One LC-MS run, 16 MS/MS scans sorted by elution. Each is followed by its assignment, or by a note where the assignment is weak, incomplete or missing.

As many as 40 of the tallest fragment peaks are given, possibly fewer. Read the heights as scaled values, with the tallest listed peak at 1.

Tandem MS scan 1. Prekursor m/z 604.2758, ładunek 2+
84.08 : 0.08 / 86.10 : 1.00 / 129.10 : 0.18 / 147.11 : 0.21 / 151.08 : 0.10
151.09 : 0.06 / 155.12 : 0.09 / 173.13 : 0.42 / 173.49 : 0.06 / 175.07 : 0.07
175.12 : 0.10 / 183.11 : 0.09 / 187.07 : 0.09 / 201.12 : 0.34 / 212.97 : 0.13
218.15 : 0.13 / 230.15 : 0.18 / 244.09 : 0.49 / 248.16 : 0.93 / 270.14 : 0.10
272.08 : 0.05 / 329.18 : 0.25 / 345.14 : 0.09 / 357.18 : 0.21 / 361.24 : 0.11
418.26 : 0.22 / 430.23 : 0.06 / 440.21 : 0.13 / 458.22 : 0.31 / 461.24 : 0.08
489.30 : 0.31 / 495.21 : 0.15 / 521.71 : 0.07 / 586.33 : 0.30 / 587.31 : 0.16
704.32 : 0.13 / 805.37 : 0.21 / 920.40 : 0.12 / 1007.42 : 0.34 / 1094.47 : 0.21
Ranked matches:
1) LSSDTNENEAK 0.99
Calculated monoisotopic mass: 1206.5364 Da; Neutral mass: 1206.537 Da
Ion assignments: 147.11: y1 | 218.15: y2 | 461.24: y4 | 704.32: y6 | 805.37: y7 | 920.40: y8 | 1007.42: y9 | 1094.47: y10 | 201.12: b2 | 129.10: y1-H2O | 329.18: y3-H2O | 495.21: y9-H2O++ | 183.11: b2-H2O | 270.14: b3-H2O | 173.13: a2 | 175.07: internal-SS | 244.09: internal-NE | 345.14: internal-TNE | 84.08: K-NH3 immonium | 86.10: L/I immonium

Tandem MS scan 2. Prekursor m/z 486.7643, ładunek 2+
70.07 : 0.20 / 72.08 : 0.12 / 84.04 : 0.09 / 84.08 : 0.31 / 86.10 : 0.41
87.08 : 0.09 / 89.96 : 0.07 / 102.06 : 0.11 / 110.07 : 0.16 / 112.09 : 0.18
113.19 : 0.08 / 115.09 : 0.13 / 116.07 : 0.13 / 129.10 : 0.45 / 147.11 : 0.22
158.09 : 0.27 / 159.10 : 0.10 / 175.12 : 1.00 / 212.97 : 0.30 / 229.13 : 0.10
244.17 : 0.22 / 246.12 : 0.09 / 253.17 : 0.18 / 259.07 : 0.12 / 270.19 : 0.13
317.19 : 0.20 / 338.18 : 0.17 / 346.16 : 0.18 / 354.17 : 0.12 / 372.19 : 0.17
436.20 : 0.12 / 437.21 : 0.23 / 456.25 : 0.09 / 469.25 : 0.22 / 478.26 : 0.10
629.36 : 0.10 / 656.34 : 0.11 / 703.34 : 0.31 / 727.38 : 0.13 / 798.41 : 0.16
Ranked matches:
1) LRGEAEAAR 0.99
Calculated monoisotopic mass: 971.5148 Da; Neutral mass: 971.514 Da
Ion assignments: 175.12: y1 | 317.19: y3 | 703.34: y7 | 270.19: b2 | 456.25: b4 | 656.34: b6 | 727.38: b7 | 798.41: b8 | 158.09: y1-NH3 | 229.13: y2-NH3 | 253.17: b2-NH3 | 478.26: p-NH3++ | 84.04: E-H2O immonium | 86.10: L/I immonium | 102.06: E immonium | 112.09: R-NH3 immonium

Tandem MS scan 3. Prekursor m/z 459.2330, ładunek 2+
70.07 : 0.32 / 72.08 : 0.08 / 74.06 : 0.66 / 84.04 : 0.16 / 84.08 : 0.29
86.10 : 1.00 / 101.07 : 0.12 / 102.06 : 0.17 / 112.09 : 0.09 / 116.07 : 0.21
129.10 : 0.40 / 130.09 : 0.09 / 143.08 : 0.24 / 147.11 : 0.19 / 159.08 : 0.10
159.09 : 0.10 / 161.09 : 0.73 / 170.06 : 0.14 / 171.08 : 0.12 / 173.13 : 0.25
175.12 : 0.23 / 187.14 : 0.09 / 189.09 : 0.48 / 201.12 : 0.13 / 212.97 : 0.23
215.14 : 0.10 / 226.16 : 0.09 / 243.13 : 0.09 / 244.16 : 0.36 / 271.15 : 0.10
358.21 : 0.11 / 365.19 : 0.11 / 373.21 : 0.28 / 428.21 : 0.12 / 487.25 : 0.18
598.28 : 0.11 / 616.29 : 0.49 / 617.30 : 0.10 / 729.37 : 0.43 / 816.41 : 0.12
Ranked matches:
1) TSLEENPK 0.99
Calculated monoisotopic mass: 916.4502 Da; Neutral mass: 916.451 Da
Ion assignments: 147.11: y1 | 244.16: y2 | 358.21: y3 | 487.25: y4 | 616.29: y5 | 729.37: y6 | 365.19: y6++ | 816.41: y7 | 189.09: b2 | 129.10: y1-H2O | 130.09: y1-NH3 | 226.16: y2-H2O | 598.28: y5-H2O | 171.08: b2-H2O | 74.06: a1 | 161.09: a2 | 173.13: internal-SL-CO | 201.12: internal-SL | 215.14: internal-LE-CO | 243.13: internal-LE | 70.07: P immonium | 84.04: E-H2O immonium | 84.08: K-NH3 immonium | 86.10: L/I immonium | 102.06: E immonium

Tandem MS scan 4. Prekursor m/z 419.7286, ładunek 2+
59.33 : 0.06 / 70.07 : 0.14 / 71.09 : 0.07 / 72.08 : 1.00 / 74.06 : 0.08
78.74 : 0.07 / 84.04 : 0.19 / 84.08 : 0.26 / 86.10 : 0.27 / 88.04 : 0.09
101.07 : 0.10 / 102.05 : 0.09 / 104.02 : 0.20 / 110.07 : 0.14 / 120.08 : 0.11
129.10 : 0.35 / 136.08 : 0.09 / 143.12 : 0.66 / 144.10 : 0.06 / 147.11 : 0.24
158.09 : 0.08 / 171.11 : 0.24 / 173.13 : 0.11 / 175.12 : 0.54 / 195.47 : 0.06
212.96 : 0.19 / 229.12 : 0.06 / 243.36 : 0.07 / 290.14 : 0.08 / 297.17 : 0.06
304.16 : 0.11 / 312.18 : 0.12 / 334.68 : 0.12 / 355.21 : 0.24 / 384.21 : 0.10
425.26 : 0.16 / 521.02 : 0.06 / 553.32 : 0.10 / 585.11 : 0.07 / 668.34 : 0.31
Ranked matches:
1) AVDQLHR 0.99
Calculated monoisotopic mass: 837.4457 Da; Neutral mass: 837.443 Da
Ion assignments: 175.12: y1 | 312.18: y2 | 425.26: y3 | 553.32: y4 | 668.34: y5 | 334.68: y5++ | 384.21: y6++ | 171.11: b2 | 158.09: y1-NH3 | 143.12: a2 | 72.08: V immonium | 84.04: Q-NH3 immonium | 86.10: L/I immonium | 88.04: D immonium | 101.07: Q immonium | 110.07: H immonium

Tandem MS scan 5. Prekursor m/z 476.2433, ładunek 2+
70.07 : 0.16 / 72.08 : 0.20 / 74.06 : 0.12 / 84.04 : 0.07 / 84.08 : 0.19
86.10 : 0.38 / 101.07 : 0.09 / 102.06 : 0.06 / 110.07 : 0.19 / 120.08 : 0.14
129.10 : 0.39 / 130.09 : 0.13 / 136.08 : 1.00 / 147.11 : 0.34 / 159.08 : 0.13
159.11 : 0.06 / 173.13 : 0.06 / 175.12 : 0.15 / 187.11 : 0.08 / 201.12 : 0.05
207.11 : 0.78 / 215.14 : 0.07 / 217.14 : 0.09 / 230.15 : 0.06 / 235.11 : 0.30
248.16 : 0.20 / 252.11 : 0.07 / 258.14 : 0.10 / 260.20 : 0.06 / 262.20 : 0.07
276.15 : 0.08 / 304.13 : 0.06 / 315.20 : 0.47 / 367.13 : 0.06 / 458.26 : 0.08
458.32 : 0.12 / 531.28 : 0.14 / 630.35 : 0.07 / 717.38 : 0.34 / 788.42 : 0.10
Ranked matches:
1) YASVSEPAK 0.99
Calculated monoisotopic mass: 950.4709 Da; Neutral mass: 950.472 Da
Ion assignments: 147.11: y1 | 315.20: y3 | 531.28: y5 | 630.35: y6 | 717.38: y7 | 788.42: y8 | 235.11: b2 | 129.10: y1-H2O | 130.09: y1-NH3 | 201.12: y2-NH3 | 304.13: b3-H2O | 207.11: a2 | 159.08: internal-AS | 159.11: internal-SV-CO | 187.11: internal-SV | 258.14: internal-ASV | 70.07: P immonium | 72.08: V immonium | 84.04: E-H2O immonium | 84.08: K-NH3 immonium | 102.06: E immonium | 136.08: Y immonium

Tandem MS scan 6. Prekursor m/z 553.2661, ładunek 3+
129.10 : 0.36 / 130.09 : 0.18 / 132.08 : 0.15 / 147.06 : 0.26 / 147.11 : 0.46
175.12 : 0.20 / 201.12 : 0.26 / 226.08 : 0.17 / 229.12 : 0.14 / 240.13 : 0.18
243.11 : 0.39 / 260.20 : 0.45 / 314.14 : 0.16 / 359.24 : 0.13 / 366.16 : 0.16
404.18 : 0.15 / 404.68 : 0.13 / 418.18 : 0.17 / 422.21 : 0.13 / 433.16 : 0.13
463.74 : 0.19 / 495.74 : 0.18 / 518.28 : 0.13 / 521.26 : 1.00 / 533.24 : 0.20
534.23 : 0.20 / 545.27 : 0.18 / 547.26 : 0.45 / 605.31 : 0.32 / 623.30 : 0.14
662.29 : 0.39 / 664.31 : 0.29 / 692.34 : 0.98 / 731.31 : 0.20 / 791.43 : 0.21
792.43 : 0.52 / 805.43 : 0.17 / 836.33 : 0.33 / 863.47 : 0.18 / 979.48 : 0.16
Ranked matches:
1) QGVEHQC[Propionamide]LSSEELK 0.99
Calculated monoisotopic mass: 1656.7777 Da; Neutral mass: 1656.776 Da
Ion assignments: 147.11: y1 | 260.20: y2 | 518.28: y4 | 605.31: y5 | 692.34: y6 | 805.43: y7 | 979.48: y8 | 129.10: y1-H2O | 130.09: y1-NH3 | 545.27: y9-H2O++ | 533.24: b5-H2O | 534.23: b5-NH3 | 662.29: b6-NH3 | 836.33: b7-NH3 | 418.18: b7-H2O++ | 547.26: p-H2O+++ | 201.12: internal-LS | 229.12: internal-VE | 433.16: internal-SSEE

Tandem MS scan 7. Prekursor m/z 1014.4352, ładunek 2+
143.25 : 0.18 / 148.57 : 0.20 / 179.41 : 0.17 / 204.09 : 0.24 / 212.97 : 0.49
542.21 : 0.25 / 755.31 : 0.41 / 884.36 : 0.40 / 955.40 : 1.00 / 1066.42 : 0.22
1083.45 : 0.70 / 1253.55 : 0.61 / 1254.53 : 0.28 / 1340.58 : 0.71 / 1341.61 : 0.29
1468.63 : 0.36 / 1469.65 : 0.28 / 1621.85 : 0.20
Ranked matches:
1) EAEETQSGLQAEC[Propionamide]DQYR 0.90
Calculated monoisotopic mass: 2026.8538 Da; Neutral mass: 2026.856 Da
Ion assignments: 755.31: y5 | 884.36: y6 | 955.40: y7 | 1083.45: y8 | 1253.55: y10 | 1340.58: y11 | 1468.63: y12 | 1066.42: y8-NH3 | 542.21: b5-H2O

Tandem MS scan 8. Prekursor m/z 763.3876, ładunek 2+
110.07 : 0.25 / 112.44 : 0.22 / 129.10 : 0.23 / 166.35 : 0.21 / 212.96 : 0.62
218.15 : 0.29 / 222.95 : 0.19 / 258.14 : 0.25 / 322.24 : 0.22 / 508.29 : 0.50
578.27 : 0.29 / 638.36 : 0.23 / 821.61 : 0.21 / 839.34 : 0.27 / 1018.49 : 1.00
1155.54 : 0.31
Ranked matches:
1) TVGIHPTC[Propionamide]AEEVAK 0.90
Calculated monoisotopic mass: 1524.7606 Da; Neutral mass: 1524.761 Da
Ion assignments: 218.15: y2 | 1018.49: y9 | 1155.54: y10 | 578.27: y10++ | 258.14: b3 | 508.29: b5 | 129.10: y1-H2O | 110.07: H immonium

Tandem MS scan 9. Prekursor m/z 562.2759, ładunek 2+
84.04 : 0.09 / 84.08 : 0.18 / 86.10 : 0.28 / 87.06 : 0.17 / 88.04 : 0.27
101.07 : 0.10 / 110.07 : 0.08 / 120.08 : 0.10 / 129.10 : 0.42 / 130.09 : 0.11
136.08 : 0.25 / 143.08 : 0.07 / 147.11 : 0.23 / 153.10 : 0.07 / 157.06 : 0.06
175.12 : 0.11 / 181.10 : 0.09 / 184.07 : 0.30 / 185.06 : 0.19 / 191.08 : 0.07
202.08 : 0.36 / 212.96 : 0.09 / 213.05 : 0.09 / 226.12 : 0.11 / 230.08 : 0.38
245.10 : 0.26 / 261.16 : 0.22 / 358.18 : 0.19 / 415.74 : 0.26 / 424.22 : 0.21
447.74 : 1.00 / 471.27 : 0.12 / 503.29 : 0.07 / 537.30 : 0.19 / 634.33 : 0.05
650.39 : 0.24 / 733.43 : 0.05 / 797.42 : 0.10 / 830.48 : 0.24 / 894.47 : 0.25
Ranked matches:
1) NDPM[Oxidation]LLYNK 0.99
Calculated monoisotopic mass: 1122.5379 Da; Neutral mass: 1122.537 Da
Ion assignments: 147.11: y1 | 261.16: y2 | 424.22: y3 | 537.30: y4 | 650.39: y5 | 797.42: y6 | 894.47: y7 | 447.74: y7++ | 230.08: b2 | 129.10: y1-H2O | 130.09: y1-NH3 | 733.43: y6-CH4SO | 830.48: y7-CH4SO | 415.74: y7-CH4SO++ | 213.05: b2-NH3 | 87.06: a1 | 202.08: a2 | 245.10: internal-PM[Oxidation] | 358.18: internal-PM[Oxidation]L | 471.27: internal-PM[Oxidation]LL | 634.33: internal-PM[Oxidation]LLY | 84.08: K-NH3 immonium | 86.10: L/I immonium | 88.04: D immonium | 136.08: Y immonium

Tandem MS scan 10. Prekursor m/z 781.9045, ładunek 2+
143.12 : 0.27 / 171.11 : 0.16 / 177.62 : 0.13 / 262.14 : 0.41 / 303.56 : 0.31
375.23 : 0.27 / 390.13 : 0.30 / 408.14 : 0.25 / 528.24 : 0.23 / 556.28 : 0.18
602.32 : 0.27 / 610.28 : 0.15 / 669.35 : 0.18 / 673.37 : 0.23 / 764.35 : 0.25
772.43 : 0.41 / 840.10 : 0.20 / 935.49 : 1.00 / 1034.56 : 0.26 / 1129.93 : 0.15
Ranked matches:
1) AVDNQVYVATASPAR with an M+1 precursor 0.90
Calculated monoisotopic mass: 1560.7896 Da; Neutral mass: 1561.794 Da (M+1 peak)
Ion assignments: 602.32: y6 | 673.37: y7 | 772.43: y8 | 935.49: y9 | 1034.56: y10 | 171.11: b2 | 528.24: b5 | 610.28: b6-NH3 | 143.12: a2

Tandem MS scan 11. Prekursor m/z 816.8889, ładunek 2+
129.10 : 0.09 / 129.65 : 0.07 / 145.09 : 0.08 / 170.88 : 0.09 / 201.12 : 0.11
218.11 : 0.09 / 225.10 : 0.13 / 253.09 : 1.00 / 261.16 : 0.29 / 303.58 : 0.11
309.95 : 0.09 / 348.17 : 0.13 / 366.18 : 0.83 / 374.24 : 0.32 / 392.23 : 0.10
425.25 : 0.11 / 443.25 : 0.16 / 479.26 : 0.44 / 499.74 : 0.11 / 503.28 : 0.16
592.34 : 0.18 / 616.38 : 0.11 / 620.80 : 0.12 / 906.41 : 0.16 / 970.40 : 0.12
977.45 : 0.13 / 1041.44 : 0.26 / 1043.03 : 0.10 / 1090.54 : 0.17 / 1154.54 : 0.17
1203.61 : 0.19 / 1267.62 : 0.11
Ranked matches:
1) DHLLLATM[Oxidation]EAM[Oxidation]NGGK 0.90
Calculated monoisotopic mass: 1631.7647 Da; Neutral mass: 1631.763 Da
Ion assignments: 261.16: y3 | 970.40: y9 | 1041.44: y10 | 1267.62: y12 | 253.09: b2 | 366.18: b3 | 479.26: b4 | 592.34: b5 | 129.10: y1-H2O | 906.41: y9-CH4SO | 348.17: b3-H2O | 225.10: a2

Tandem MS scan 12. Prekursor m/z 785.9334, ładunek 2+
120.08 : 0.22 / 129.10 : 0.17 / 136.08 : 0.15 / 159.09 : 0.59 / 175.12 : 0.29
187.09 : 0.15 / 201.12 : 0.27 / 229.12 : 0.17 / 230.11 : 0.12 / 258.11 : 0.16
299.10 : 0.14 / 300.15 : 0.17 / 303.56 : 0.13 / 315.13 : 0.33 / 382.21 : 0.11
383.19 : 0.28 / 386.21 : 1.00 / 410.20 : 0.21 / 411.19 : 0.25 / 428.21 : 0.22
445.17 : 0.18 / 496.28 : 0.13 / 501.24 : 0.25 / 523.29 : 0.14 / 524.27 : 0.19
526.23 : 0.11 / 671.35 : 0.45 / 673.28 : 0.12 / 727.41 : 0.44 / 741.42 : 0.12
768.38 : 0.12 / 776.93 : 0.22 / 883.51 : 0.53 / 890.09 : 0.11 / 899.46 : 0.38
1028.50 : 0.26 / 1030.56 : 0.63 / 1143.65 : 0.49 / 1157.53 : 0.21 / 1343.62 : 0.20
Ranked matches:
1) QEGIIFVGPPSSAIR 0.99
Calculated monoisotopic mass: 1569.8515 Da; Neutral mass: 1569.852 Da
Ion assignments: 175.12: y1 | 727.41: y7 | 883.51: y9 | 1030.56: y10 | 1143.65: y11 | 258.11: b2 | 315.13: b3 | 428.21: b4 | 410.20: b4-H2O | 411.19: b4-NH3 | 523.29: b5-H2O | 524.27: b5-NH3 | 671.35: b6-NH3 | 230.11: a2 | 776.93: p-H2O++ | 300.15: internal-EGI | 120.08: F immonium

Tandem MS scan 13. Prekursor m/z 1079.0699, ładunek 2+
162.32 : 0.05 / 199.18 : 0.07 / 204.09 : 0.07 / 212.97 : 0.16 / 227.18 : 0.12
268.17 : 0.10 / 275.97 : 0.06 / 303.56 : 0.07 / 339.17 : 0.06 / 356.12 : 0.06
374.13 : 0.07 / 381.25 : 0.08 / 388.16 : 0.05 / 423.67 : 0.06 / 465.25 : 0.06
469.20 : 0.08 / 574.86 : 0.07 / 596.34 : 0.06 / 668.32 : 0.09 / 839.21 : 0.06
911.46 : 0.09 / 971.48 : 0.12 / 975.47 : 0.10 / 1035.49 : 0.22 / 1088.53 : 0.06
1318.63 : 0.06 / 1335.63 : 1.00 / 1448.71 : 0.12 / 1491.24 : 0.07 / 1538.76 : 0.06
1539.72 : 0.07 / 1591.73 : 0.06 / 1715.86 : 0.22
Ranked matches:
1) LLSQPVALPPSTESNFPGFR 0.60
Neutral mass: 2156.125 Da
Ion assignments: 1335.63: y12 | 668.32: y12++ | 1448.71: y13 | 227.18: b2 | 199.18: a2 | 268.17: internal-PVA | 381.25: internal-PVAL

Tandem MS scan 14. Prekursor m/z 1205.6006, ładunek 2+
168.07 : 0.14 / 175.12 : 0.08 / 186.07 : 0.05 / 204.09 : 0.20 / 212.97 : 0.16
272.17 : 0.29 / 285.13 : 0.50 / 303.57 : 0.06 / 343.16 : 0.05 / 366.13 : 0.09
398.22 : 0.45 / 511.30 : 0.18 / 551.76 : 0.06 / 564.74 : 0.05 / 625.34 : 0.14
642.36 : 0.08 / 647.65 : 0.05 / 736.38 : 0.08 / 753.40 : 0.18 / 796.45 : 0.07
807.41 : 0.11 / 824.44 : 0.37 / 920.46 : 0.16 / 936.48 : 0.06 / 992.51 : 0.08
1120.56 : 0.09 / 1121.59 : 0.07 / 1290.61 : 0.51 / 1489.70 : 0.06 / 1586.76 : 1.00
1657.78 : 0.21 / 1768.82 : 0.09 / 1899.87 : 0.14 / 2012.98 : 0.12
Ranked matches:
1) FHILNQAPAQPASDMFQLEPR 0.99
Calculated monoisotopic mass: 2409.1899 Da; Neutral mass: 2409.187 Da
Ion assignments: 175.12: y1 | 272.17: y2 | 642.36: y5 | 920.46: y7 | 1290.61: y11 | 1489.70: y13 | 1586.76: y14 | 1657.78: y15 | 1899.87: y17 | 2012.98: y18 | 285.13: b2 | 398.22: b3 | 511.30: b4 | 625.34: b5 | 753.40: b6 | 824.44: b7 | 1768.82: b16 | 736.38: b6-NH3 | 807.41: b7-NH3 | 796.45: a7

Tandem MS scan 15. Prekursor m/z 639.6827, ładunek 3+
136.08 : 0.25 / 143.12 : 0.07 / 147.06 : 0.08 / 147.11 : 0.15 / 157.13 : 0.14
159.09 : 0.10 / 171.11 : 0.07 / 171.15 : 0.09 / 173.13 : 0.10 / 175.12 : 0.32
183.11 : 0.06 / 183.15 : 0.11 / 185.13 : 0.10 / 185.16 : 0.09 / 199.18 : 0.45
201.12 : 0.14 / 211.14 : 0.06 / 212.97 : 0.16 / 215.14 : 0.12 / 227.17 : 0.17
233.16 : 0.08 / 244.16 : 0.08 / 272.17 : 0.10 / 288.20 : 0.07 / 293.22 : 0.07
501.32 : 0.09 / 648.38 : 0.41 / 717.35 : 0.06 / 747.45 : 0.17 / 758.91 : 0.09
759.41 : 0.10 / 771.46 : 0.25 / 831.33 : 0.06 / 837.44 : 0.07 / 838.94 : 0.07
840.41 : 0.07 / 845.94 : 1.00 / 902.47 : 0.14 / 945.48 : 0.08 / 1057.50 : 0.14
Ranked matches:
1) LIC[Propionamide]SRPDSNLVFNVLR 0.99
Calculated monoisotopic mass: 1916.0302 Da; Neutral mass: 1916.026 Da
Ion assignments: 175.12: y1 | 288.20: y2 | 501.32: y4 | 648.38: y5 | 747.45: y6 | 758.91: y13++ | 845.94: y14++ | 902.47: y15++ | 227.17: b2 | 1057.50: b9 | 199.18: a2

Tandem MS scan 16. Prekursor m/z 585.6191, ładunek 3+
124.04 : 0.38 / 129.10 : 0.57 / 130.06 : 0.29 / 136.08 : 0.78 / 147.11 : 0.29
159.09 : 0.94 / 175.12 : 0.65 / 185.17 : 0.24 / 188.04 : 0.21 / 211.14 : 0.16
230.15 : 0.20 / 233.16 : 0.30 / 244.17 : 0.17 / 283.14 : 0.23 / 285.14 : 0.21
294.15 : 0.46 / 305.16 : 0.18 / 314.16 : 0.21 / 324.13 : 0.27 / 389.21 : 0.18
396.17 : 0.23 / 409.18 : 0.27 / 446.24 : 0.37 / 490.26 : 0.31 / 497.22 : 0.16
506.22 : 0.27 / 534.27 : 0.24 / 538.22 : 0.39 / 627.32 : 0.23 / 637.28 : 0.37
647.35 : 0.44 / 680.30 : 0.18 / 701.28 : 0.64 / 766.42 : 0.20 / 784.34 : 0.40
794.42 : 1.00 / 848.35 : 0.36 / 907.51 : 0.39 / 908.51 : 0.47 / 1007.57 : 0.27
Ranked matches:
1) EGHPILFLFYEDM[Oxidation]K 0.98
Calculated monoisotopic mass: 1753.8385 Da; Neutral mass: 1753.835 Da
Ion assignments: 147.11: y1 | 294.15: y2 | 409.18: y3 | 538.22: y4 | 701.28: y5 | 848.35: y6 | 324.13: b3 | 534.27: b5 | 647.35: b6 | 794.42: b7 | 907.51: b8 | 129.10: y1-H2O | 230.15: y2-CH4SO | 637.28: y5-CH4SO | 766.42: a7 | 136.08: Y immonium

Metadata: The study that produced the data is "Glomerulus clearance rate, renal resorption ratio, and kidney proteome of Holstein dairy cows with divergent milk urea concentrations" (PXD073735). The material is from Bos taurus. Conditions of this sample: strain: German Holstein; material: kidney cortex and medulla; medium: total mixed ration, 15% crude protein. Protease used: trypsin. These spectra were measured on Q Exactive HF.